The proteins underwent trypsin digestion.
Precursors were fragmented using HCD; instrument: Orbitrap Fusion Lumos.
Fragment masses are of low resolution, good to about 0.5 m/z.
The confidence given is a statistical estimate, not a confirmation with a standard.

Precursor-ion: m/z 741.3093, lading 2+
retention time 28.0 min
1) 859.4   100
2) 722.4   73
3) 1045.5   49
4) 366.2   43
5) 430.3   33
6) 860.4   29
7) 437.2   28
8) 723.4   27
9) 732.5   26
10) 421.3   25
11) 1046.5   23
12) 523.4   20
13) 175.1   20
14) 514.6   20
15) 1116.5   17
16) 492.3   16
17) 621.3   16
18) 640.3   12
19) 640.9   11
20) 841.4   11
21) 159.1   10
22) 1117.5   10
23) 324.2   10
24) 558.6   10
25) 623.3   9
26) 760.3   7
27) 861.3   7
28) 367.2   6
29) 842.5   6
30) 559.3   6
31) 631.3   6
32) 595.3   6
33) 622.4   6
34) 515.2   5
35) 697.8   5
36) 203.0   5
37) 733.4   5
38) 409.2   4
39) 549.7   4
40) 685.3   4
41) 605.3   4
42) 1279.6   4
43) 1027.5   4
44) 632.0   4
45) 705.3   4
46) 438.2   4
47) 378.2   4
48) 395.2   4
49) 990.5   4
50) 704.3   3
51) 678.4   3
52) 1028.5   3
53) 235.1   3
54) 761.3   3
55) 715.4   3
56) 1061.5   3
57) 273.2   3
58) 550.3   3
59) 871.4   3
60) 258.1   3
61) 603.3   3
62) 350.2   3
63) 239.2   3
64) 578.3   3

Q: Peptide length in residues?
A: Residues: 12.

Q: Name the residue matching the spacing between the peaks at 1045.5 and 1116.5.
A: The gap amounts to 71.0; the matching residue is alanine (A) at residue mass 71.0.

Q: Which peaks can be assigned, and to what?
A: 159.1: imm(W), 175.1: a2 or y1, 203.0: b2, 273.2: y2-NH3, 366.2: b3, 367.2: b3 isotope, 409.2: a4, 421.3: y3, 430.3: y7++, 437.2: b4, 438.2: b4 isotope, 492.3: y4, 523.4: y8++, 595.3: a5, 603.3: y5-H2O, 605.3: b5-H2O, 621.3: y5, 622.4: y5 isotope, 623.3: b5, 640.3: y10++, 697.8: y11++, 704.3: y6-H2O, 705.3: y6-NH3, 722.4: y6, 723.4: y6 isotope, 732.5: precursor-H2O++, 760.3: b6, 761.3: b6 isotope, 841.4: y7-H2O, 842.5: y7-H2O isotope, 859.4: y7, 860.4: y7 isotope, 990.5: b8, 1027.5: y8-H2O, 1045.5: y8, 1046.5: y8 isotope, 1061.5: b9, 1116.5: y9, 1117.5: y9 isotope, 1279.6: y10

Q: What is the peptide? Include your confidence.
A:
1. SDYAWHTEAMDR (prob. 99%)

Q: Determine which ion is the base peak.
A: The ion y7 gives the peak at m/z 859.4; it corresponds to the last 7 residues (HTEAMDR), charge 1+.

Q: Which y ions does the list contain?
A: y3, y4, y5, y6, y7, y8, y9, y10 and y11.

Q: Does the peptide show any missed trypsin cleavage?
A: None were missed.